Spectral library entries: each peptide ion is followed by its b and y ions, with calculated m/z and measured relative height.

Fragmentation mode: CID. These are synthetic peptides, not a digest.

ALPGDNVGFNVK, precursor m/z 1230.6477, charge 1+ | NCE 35
360.224 4 y3
454.230 2 b5
507.293 21 y4
564.314 130 y5
568.273 5 b6
663.382 50 y6
667.341 11 b7
724.362 5 b8
777.425 260 y7
871.431 24 b9
892.452 37 y8
949.474 23 y9
985.474 28 b10
1046.526 999 y10
1084.542 85 b11
1159.611 14 y11

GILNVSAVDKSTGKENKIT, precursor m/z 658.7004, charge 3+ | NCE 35
233.150 21 y2
238.147 3 y4++
284.197 64 b3
361.245 15 y3
395.227 21 y7++
398.240 42 b4
445.751 33 y8++
475.287 32 y4
489.267 23 y9++
497.308 111 b5
499.287 18 b10++
542.803 119 b11++
553.314 137 y10++
584.340 163 b6
593.327 52 b12++
604.330 108 y5
610.828 66 y11++
621.838 93 b13++
685.886 6 b14++
695.880 66 y13++
732.425 22 y6
739.396 694 y14++
750.407 42 b15++
754.446 41 b8
788.931 261 y15++
789.446 293 y7
807.428 68 b16++
845.952 882 y16++
869.473 275 b9
871.476 549 b17++
890.494 31 y8
902.494 999 y17++
928.018 163 b18++
959.036 9 y18++
977.526 17 y9
997.568 7 b10
1084.600 29 b11
1105.621 26 y10
1185.647 2 b12
1220.648 2 y11
1242.669 2 b13
1370.764 4 b14
1390.754 1 y13

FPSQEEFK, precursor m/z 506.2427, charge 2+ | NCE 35
147.113 10 y1
245.128 161 b2
294.181 266 y2
332.160 12 b3
340.666 2 y5++
384.182 53 y6++
423.224 43 y3
432.709 999 y7++
460.219 14 b4
552.266 54 y4
589.262 28 b5
680.325 38 y5
718.304 257 b6
767.357 469 y6
864.410 173 y7
865.373 101 b7

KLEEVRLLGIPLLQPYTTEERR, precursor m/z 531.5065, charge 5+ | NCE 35
166.114 4 y2++
175.119 37 y1
186.118 1 b3++
197.107 1 y4+++
230.635 14 y3++
230.789 14 y5+++
242.186 56 b2
252.485 1 b6+++
264.472 1 y6+++
290.180 1 b7+++
295.156 1 y4++
300.174 1 b5++
318.826 4 y7+++
327.875 1 b8+++
331.220 160 y2
345.680 14 y5++
346.882 1 b9+++
351.177 232 y8+++
371.229 2 b3
393.863 45 y9+++
396.204 46 y6++
416.927 213 b11+++
431.558 143 y10+++
434.766 1 b7++
454.622 82 b12+++
460.263 50 y3
469.253 6 y11+++
477.736 45 y7++
491.308 18 b8++
500.271 18 b4
501.604 9 y12+++
519.819 134 b9++
526.262 196 y8++
539.298 6 y13+++
558.305 3 y14+++
567.354 5 b15+++
576.361 555 b10++
590.291 412 y9++
599.340 4 b5
621.708 3 b16+++
624.887 116 b11++
633.695 4 y16+++
646.833 213 y10++
655.391 3 b17+++
681.429 999 b12++
690.353 8 y5
703.375 76 y11++
718.751 1 y18+++
732.088 5 b19+++
737.971 409 b13++
751.902 138 y12++
755.441 1 b6
761.766 1 y19+++
775.102 14 b20+++
791.401 10 y6
802.001 160 b14++
804.780 1 y20+++
808.444 1 y13++
842.474 1 y21+++
850.527 2 b15++
868.525 1 b7
893.497 1 y15++
950.039 1 y16++
954.464 1 y7
981.609 1 b8
982.583 1 b17++
1028.089 1 y17++
1033.106 1 b18++
1038.631 1 b9
1051.517 1 y8
1077.623 1 y18++
1151.715 2 b10

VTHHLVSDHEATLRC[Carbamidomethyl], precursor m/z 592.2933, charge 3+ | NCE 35
179.048 14 y1
201.123 18 b2
275.144 39 y4++
335.150 45 y2
338.182 94 b3
344.200 2 b6++
375.184 2 y6++
443.714 358 y7++
448.234 91 y3
475.241 81 b4
501.227 77 y8++
513.759 287 b9++
544.743 183 y9++
549.281 221 y4
578.281 250 b10++
613.799 116 b11++
620.318 462 y5
650.819 429 y11++
664.323 36 b12++
687.394 90 b6
719.349 999 y12++
749.361 352 y6
774.426 12 b7
787.878 388 y13++
798.916 101 b14++
838.402 42 y14++
886.420 48 y7
889.453 160 b8
1001.447 9 y8
1026.512 7 b9
1088.479 22 y9
1155.554 2 b10
1187.547 22 y10
1300.631 10 y11

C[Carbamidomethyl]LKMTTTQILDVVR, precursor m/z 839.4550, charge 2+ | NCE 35
274.122 105 b2
274.187 105 y2
373.256 191 y3
402.217 78 b3
472.282 26 y8++
488.283 207 y4
533.257 209 b4
539.275 18 b9++
573.330 17 y10++
601.367 215 y5
634.305 135 b5
653.331 38 b11++
702.865 827 b12++
702.898 827 y12++
714.451 192 y6
735.353 146 b6
752.399 33 b13++
759.440 81 y13++
842.509 24 y7
943.557 293 y8
964.459 61 b8
1044.605 417 y9
1077.543 91 b9
1145.652 999 y10
1190.627 127 b10
1276.693 818 y11
1305.654 190 b11
1404.723 133 b12
1404.788 133 y12
1503.791 77 b13
1517.872 3 y13